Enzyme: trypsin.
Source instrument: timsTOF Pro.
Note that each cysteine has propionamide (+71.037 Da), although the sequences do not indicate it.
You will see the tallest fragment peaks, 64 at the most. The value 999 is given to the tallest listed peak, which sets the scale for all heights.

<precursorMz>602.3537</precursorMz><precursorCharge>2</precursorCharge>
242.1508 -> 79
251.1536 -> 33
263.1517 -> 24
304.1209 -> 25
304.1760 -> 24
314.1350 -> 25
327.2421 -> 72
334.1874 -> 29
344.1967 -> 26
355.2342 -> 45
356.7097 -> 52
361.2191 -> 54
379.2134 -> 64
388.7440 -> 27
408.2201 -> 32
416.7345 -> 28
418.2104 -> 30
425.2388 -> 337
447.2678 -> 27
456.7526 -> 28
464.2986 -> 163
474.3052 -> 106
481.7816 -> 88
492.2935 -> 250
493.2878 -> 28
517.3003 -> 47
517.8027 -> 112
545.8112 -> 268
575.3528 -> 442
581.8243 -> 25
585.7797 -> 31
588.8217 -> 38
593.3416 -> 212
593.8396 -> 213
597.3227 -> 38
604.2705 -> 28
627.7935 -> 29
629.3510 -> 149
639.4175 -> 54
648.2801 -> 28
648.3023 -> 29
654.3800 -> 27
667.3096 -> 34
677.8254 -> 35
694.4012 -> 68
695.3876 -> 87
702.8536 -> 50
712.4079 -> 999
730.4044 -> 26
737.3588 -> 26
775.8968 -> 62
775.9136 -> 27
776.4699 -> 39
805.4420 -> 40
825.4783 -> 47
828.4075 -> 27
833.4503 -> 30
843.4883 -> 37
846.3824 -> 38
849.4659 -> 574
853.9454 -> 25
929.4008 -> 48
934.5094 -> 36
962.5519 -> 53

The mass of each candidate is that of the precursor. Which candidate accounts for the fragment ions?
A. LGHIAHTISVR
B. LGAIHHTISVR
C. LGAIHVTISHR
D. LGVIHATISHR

LGAIHHTISVR, labeled B.

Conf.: high, 99%
Assignments: b3 242.15, a4 327.24, y3-NH3 344.20, b4 355.23, y6++ 356.71, y3 361.22, y7++ 425.24, b9-H2O++ 456.75, a5 464.30, y4 474.31, y8++ 481.78, b5 492.29, y9++ 517.30, y10++ 545.81, y5 575.35, parent-H2O++ 593.34, parent-NH3++ 593.84, b6 629.35, y6-H2O 694.40, y6-NH3 695.39, y6 712.41, b7 730.40, b8-H2O 825.48, b8 843.49, y7 849.47, y8 962.55